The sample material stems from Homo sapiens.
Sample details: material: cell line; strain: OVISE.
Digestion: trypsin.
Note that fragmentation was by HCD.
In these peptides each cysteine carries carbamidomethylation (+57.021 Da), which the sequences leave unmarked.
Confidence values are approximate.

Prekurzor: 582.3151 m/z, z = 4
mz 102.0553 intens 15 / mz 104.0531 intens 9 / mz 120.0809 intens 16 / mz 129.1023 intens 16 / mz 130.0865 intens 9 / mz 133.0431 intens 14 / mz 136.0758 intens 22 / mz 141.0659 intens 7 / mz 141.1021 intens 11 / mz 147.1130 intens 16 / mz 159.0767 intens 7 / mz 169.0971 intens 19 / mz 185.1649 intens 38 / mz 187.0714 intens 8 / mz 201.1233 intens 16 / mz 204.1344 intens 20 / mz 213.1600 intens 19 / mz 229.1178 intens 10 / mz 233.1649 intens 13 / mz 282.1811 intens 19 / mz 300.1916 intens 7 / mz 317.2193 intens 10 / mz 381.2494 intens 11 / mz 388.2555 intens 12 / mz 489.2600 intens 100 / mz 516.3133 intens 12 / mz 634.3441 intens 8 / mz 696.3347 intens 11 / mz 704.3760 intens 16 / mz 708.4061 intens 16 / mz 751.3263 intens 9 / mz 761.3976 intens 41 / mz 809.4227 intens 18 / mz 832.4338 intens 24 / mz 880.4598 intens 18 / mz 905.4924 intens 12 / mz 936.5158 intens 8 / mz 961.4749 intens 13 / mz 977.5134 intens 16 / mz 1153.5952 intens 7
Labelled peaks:
- 102.0553: imm E
- 104.0531: imm M
- 129.1023: y1-H2O
- 130.0865: y1-NH3
- 133.0431: imm C(cam)
- 141.1021: internal PA-CO
- 147.1130: y1
- 169.0971: internal PA
- 185.1649: a2
- 201.1233: internal LS
- 204.1344: y2
- 213.1600: b2
- 229.1178: internal VE
- 282.1811: b3-H2O
- 300.1916: b3
- 317.2193: y3
- 381.2494: b4-H2O
- 388.2555: y4
- 516.3133: y5
- 704.3760: y7
- 761.3976: y8
- 832.4338: y9
- 961.4749: y10
- 1153.5952: b11
Proposed peptide: VLSVCPSNKPAIVEAGGMQALGK
Assignment confidence: 99%
Theoretical neutral mass: 2325.2185 Da
Precursor mass error: +5.5 ppm
Matched intensity: 57%
Source protein: Junction plakoglobin (JUP, P14923)
Location: 337-359
Order not fixed by the main ion series: V1-L2, V4-A11, I12-V13, G17-M18